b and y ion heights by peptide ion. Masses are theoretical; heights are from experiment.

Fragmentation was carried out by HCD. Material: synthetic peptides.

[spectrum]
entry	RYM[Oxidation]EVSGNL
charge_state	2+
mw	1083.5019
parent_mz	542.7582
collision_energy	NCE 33
mz,rel_int,Annotation
132.10,0.34,y1
246.14,0.17,y2
298.63,0.15,b4++
303.17,0.04,y3
320.17,0.04,b2
348.16,0.05,b5++
390.20,0.04,y4
391.68,0.25,b6++
420.19,0.04,b7++
467.21,0.22,b3
596.25,1.00,b4
695.32,0.96,b5
765.34,0.04,y7
782.35,0.47,b6
839.37,0.60,b7
953.41,0.69,b8

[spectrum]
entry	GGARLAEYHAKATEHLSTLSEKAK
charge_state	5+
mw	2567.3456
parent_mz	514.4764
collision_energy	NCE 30
mz,rel_int,Annotation
147.11,0.06,y1
173.63,0.03,y3++
218.15,0.12,y2
281.66,0.26,y5++
328.18,0.04,b7++
338.21,0.06,y6++
342.19,0.04,b4
346.24,0.20,y3
371.88,0.13,y10+++
432.25,0.16,y8++
472.26,0.03,y13+++
475.29,0.26,y4
478.24,0.24,b9++
488.79,0.16,y9++
513.76,0.13,b10++
526.31,0.06,b6
531.60,0.70,b15+++
538.63,0.13,y15+++
557.32,0.10,y10++
562.32,1.00,y5
569.30,0.49,b16+++
577.81,0.13,b11++
584.32,0.15,y16+++
598.31,0.41,b17+++
613.33,0.05,b12++
631.99,0.49,b18+++
638.67,0.05,y17+++
655.35,0.59,b7
669.69,0.04,b19+++
675.40,0.16,y6
698.70,0.09,b20+++
705.37,0.10,y19+++
707.88,0.08,y13++
728.37,0.11,b14++
776.45,0.06,y7
796.90,0.13,b15++
818.42,0.21,b8
853.44,0.04,b16++
863.48,0.07,y8

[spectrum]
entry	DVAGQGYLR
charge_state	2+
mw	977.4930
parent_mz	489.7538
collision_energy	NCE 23
mz,rel_int,Annotation
175.12,0.03,y1
215.10,0.46,b2
286.14,0.13,b3
288.20,0.02,y2
318.68,0.03,y5++
343.16,0.04,b4
382.71,0.16,y7++
432.24,0.01,y8++
451.27,0.02,y3
471.22,0.03,b5
508.29,0.23,y4
636.35,0.09,y5
693.37,0.45,y6
764.40,1.00,y7

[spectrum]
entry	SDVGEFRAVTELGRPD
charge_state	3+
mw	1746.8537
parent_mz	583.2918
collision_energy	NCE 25
mz,rel_int,Annotation
134.04,0.03,y1
203.07,0.15,b2
231.10,0.09,y2
279.16,0.01,y5++
302.13,0.07,b3
359.16,0.02,b4
394.20,0.04,y7++
431.71,0.03,b8++
444.22,0.15,y4
481.24,0.02,b9++
488.20,0.02,b5
531.76,0.01,b10++
557.30,0.14,y5
596.29,0.02,b11++
630.84,0.19,y11++
686.35,0.07,y6
695.36,0.11,y12++
723.87,1.00,y13++
773.40,0.41,y14++
787.39,0.14,y7
807.92,0.03,b15++
830.92,0.05,y15++
862.41,0.04,b8
961.47,0.03,b9
1191.56,0.02,b11

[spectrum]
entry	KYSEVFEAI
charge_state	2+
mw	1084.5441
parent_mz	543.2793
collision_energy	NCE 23
mz,rel_int,Annotation
132.10,0.55,y1
203.14,0.54,y2
292.17,0.02,b2
332.18,0.07,y3
377.69,0.04,b6++
442.21,0.18,b7++
477.73,0.13,b8++
479.25,0.09,y4
508.24,0.05,b4
607.31,0.30,b5
754.38,0.29,b6
883.42,0.96,b7
954.46,1.00,b8

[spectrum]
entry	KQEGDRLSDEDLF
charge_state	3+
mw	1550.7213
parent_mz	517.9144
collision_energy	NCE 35
mz,rel_int,Annotation
166.09,1.00,y1
257.16,0.03,b2
279.17,0.04,y2
386.20,0.02,b3
457.74,0.02,b8++
515.25,0.12,b9++
579.77,0.08,b10++
637.29,0.66,b11++
693.83,0.08,b12++

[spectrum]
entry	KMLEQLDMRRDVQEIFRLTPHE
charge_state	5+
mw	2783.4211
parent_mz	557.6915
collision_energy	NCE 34
mz,rel_int,Annotation
148.06,1.00,y1
260.14,0.08,b2
285.12,0.25,y2
373.23,0.05,b3
382.17,0.25,y3
450.24,0.14,y7++
472.91,0.06,b11+++
506.78,0.14,y8++
547.29,0.02,y13+++
548.62,0.05,b13+++
571.30,0.05,y9++
591.63,0.03,b14+++
596.30,0.05,y5
629.33,0.03,b15+++
630.33,0.03,b5
635.33,0.06,y10++
643.00,0.17,y15+++
678.35,0.05,b16+++
681.35,0.03,y16+++
684.87,0.05,y11++
719.04,0.03,y17+++
742.38,0.03,y12++
758.39,0.03,b12++
761.73,0.05,y18+++
801.76,0.03,b19+++
804.74,0.13,y19+++
822.42,0.03,b13++
842.44,0.10,y20+++
858.44,0.11,b7

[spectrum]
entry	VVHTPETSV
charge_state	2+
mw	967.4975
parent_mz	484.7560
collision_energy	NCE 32
mz,rel_int,Annotation
118.09,0.66,y1
199.14,0.04,b2
205.12,0.89,y2
306.17,0.06,y3
332.18,0.07,b6++
336.20,0.48,b3
382.70,0.05,b7++
426.22,0.02,b8++
437.25,1.00,b4
532.26,0.04,y5
663.35,0.31,b6
764.39,0.19,b7
851.43,0.13,b8
869.44,0.02,y8

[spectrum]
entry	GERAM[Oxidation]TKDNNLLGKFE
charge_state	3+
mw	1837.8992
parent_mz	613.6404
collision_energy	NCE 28
mz,rel_int,Annotation
148.06,0.28,y1
295.13,1.00,y2
343.17,0.10,b3
395.70,0.07,b7++
423.22,0.10,y3
453.21,0.21,b8++
480.25,0.52,y4
510.23,0.21,b9++
561.24,0.10,b5
567.25,0.24,b10++
589.31,0.03,y10++
593.33,0.69,y5
623.80,0.41,b11++
639.84,0.07,y11++
662.29,0.14,b6
680.34,0.34,b12++
706.41,0.14,y6
708.85,0.21,b13++
772.90,0.72,b14++
790.39,0.07,b7
820.46,0.03,y7
846.43,0.10,b15++
1049.53,0.07,y9